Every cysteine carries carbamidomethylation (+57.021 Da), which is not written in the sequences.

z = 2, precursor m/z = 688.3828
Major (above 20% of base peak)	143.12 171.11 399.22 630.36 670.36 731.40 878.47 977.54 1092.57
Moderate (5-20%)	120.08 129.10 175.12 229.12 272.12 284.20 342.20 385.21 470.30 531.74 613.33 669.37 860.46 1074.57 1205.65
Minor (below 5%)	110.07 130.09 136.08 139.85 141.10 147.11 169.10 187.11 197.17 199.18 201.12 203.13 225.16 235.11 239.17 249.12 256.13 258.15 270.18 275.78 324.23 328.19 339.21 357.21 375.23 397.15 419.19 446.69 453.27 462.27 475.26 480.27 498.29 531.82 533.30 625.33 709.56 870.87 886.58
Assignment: GLLDVFTPASSLR, probability 0.99
PTMs: none
Elemental formula: C62H102N16O19
Calculated mass: 1374.7507 Da
Mass error: +0.2 ppm
Matched intensity: 78%
Bonds covered: 9 of 12
Residues the ladder does not order: G1-L2, P8-A9, S11-L12
Fragment ions:
120.08	imm F
141.10	int PA-CO
143.12	a2
169.10	int PA
171.11	b2
175.12	y1
201.12	int SL
229.12	int LD
249.12	int FT
256.13	int PAS
284.20	b3
328.19	int LDV
342.20	int LLD
375.23	y3
399.22	b4
462.27	y4
470.30	a5
480.27	y9-H2O++
498.29	b5
613.33	y6-NH3
630.36	y6
731.40	y7
860.46	y8-H2O
878.47	y8
977.54	y9
1074.57	y10-H2O
1092.57	y10
1205.65	y11

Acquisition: The biological material was derived from Homo sapiens. The method of fragmentation was HCD.